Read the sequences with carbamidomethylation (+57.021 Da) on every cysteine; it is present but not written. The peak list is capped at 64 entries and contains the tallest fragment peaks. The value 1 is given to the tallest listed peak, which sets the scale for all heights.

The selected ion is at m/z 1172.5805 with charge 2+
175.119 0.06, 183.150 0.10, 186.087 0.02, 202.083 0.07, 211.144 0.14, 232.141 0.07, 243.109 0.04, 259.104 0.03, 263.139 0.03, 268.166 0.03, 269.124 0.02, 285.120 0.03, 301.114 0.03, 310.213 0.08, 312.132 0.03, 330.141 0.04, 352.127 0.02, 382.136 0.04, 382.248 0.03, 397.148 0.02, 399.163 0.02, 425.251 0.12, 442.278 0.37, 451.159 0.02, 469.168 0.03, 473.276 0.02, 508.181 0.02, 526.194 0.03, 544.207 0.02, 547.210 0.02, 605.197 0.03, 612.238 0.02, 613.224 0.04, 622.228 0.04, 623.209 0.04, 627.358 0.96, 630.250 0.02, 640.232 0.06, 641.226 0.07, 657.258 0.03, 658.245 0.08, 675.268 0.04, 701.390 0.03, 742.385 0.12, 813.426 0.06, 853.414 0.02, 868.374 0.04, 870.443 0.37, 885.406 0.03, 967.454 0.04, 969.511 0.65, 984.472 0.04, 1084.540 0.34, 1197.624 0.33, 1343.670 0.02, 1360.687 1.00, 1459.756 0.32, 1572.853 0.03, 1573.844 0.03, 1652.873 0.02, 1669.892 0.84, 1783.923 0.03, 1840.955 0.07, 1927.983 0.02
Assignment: GANSSSGNPLVYLDVGADGQPLGR 99%
Elemental formula: C99H158N30O36
Calculated monoisotopic mass: 2343.1455 Da
Bonds covered: 19 of 23
Stretches of unproven order: G1-N3, G19-Q20, P21-L22
Peak annotations: 175.119 y1 | 183.150 internal PL-CO | 186.087 internal AN | 202.083 internal NS | 211.144 internal PL | 232.141 y2 | 243.109 b3 | 259.104 internal SGN | 263.139 internal VY | 268.166 internal PLG | 269.124 internal GNP | 301.114 internal DGQ | 310.213 internal PLV | 312.132 b4-H2O | 330.141 b4 | 399.163 b5-H2O | 425.251 y4-NH3 | 442.278 y4 | 473.276 internal PLVY | 627.358 y6 | 657.258 b8-H2O | 658.245 b8-NH3 | 675.268 b8 | 701.390 internal PLVYLD | 742.385 y7 | 813.426 y8 | 853.414 y9-NH3 | 868.374 b10-NH3 | 870.443 y9 | 885.406 b10 | 967.454 b11-NH3 | 969.511 y10 | 984.472 b11 | 1084.540 y11 | 1197.624 y12 | 1343.670 y13-NH3 | 1360.687 y13 | 1459.756 y14 | 1572.853 y15 | 1573.844 y15 iso1 | 1652.873 y16-NH3 | 1669.892 y16 | 1783.923 y17 | 1840.955 y18 | 1927.983 y19

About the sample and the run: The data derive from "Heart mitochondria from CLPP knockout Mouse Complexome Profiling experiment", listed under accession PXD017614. The sample was obtained from Mus musculus. The sample: material: heart mitochondria; extract: digitonin, BN-PAGE gel slices. The protease used was trypsin. Mass spectrometer: Q Exactive. Fragment peaks have been charge-reduced to 1+ wherever their charge could be determined.